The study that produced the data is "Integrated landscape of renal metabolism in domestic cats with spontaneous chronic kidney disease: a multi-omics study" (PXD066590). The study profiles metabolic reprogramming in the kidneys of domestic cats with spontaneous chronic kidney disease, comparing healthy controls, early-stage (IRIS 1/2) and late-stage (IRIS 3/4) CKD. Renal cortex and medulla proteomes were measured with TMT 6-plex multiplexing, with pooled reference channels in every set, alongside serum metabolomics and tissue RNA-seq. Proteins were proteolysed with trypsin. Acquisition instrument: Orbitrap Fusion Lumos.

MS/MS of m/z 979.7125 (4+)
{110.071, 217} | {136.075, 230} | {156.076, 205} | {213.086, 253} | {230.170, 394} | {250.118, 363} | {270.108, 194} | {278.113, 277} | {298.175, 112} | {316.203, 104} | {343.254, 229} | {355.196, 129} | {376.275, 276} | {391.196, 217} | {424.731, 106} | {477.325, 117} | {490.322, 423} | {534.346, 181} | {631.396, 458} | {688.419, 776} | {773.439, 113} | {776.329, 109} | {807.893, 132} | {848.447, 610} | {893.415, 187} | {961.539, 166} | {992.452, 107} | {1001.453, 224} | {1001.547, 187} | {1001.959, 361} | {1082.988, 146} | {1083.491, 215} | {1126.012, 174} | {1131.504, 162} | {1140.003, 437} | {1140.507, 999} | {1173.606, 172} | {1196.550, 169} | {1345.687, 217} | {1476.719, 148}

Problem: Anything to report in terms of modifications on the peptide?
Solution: Yes: a TMT 6/10/11-plex tag on the N-terminus, oxidation on M20, carbamidomethylation on C26 and a TMT 6/10/11-plex tag on K31.

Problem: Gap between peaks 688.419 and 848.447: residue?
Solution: A difference of 160.028 is observed; it matches cysteine (C) with carbamidomethylation, residue mass 160.031.

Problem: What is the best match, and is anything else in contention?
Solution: (+229.16)-LFPEGLDQTDMHGDSEYNIM(+15.99)FGPDIC(+57.02)GPGTK(+229.16), 0.99

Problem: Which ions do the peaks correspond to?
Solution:
y1	376.275
y2	477.325
y3	534.346
y4	631.396
y4^2	316.203
y5	688.419
y6	848.447
y6^2	424.731
y7	961.539
y9	1173.606
b1	343.254
b2	490.322
b5	773.439
b7	1001.547
b10	1345.687
b11	1476.719
b14^2	893.415
b16^2	1001.453
b17^2	1082.988
b18^2	1140.003
b19^2	1196.550
b16-H2O^2	992.452
b18-NH3^2	1131.504
internal PD	213.086
internal YN-CO	250.118
internal GPD	270.108
internal YN	278.113
internal YNI	391.196
H immonium	110.071
Y immonium	136.075
intact tag	230.170
b16^2 13C	1001.959
b17^2 13C	1083.491
b18^2 13C	1140.507